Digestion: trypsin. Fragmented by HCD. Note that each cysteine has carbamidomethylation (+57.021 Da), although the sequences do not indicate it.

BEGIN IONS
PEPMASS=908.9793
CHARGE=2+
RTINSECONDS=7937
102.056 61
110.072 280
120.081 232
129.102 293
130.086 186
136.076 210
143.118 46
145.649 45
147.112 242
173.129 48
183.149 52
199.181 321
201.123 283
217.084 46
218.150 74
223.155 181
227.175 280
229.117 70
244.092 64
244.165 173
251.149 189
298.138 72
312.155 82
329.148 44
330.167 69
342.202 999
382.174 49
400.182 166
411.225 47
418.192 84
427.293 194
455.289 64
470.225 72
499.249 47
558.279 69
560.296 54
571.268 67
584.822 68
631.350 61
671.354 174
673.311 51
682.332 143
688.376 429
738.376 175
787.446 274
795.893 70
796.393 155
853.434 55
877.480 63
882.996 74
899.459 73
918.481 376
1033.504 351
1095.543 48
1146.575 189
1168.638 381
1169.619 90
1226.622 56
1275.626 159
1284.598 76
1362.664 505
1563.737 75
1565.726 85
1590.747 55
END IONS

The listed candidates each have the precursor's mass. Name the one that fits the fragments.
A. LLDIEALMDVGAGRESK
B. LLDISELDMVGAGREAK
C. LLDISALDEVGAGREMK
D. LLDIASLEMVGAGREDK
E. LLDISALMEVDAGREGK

B fits best.

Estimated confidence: almost certain
Matched peaks: b3 at 342.202, y13 at 1362.664, y7 at 688.376, y9 at 918.481, y10 at 1033.504, a2 at 199.181, y1-H2O at 129.102, y2-NH3 at 201.123, b2 at 227.175, y8 at 787.446, y1 at 147.112, a4 at 427.293, y11 at 1146.575, y1-NH3 at 130.086, y14²⁺ at 738.376, b6 at 671.354, y12 at 1275.626, y2 at 218.150, b8 at 899.459, y15²⁺ at 795.893, int LD at 229.117, y3-NH3 at 330.167, b4 at 455.289, y6 at 631.350, Imm-E at 102.056, y15 at 1590.747